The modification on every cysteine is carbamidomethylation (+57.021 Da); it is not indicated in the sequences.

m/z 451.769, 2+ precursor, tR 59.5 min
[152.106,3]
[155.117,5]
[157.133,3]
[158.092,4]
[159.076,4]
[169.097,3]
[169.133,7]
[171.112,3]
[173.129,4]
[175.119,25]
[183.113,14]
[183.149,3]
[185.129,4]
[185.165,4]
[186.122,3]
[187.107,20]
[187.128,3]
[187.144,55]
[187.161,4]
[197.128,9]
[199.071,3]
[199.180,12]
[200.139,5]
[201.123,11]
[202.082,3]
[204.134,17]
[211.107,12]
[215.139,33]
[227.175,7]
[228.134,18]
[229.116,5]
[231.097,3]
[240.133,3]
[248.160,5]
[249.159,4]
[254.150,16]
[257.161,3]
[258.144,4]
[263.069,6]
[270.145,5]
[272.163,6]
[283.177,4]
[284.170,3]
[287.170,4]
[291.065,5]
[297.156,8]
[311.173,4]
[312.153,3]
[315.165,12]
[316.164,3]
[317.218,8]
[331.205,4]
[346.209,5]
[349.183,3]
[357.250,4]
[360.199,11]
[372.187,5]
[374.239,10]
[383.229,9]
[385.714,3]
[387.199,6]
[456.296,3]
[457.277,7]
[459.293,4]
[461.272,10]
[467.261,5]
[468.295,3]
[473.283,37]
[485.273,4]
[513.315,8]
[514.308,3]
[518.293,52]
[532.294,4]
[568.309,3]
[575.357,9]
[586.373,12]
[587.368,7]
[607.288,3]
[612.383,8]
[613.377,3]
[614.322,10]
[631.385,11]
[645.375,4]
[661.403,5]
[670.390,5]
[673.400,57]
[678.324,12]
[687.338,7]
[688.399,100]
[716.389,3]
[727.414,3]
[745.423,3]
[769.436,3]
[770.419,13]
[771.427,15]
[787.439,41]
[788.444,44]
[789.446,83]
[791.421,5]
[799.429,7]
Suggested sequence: ITGIGSGLGK
Estimated confidence: 99%
Modified residues: none
Theoretical neutral mass: 901.5233 Da
Backbone bonds with an ion: 8 of 9
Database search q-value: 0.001
Protein: Alcohol dehydrogenase (adh2, O67285)
Residues: 5-14
Species: Aquifex aeolicus
Precursor neutral mass: 901.523 Da
Cleavage: one end was not made by the enzyme
Stretches of unproven order: G9-K10
Peak annotations:
- internal-TG, 159.08
- internal-GI, 171.11
- y2-H2O, 186.12
- y2-NH3, 187.11
- a2, 187.14
- b2-H2O, 197.13
- internal-GSG, 202.08
- y2, 204.13
- b2, 215.14
- internal-GIG, 228.13
- internal-IGS-H2O, 240.13
- b3-H2O, 254.15
- internal-IGS, 258.14
- b3, 272.16
- internal-GIGS, 315.17
- y3, 317.22
- y4, 374.24
- y5, 461.27
- y6, 518.29
- b7-H2O, 568.31
- y8-H2O, 670.39
- y8, 688.40
- y9, 789.45

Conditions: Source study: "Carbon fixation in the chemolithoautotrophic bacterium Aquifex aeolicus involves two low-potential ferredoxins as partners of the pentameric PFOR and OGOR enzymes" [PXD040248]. Sample origin: Aquifex aeolicus. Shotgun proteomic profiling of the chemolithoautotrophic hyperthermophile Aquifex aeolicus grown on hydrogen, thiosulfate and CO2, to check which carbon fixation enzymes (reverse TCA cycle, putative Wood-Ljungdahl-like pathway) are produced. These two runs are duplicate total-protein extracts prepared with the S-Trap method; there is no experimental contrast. Recorded for this sample: strain: VF5; material: cells; medium: SME mineral medium with thiosulfate under H2/CO2; time: late exponential phase; extract: total protein extract (5% SDS), S-Trap digestion. Proteins were cut into peptides with trypsin. The instrument in this experiment was Q Exactive; ions were fragmented by HCD.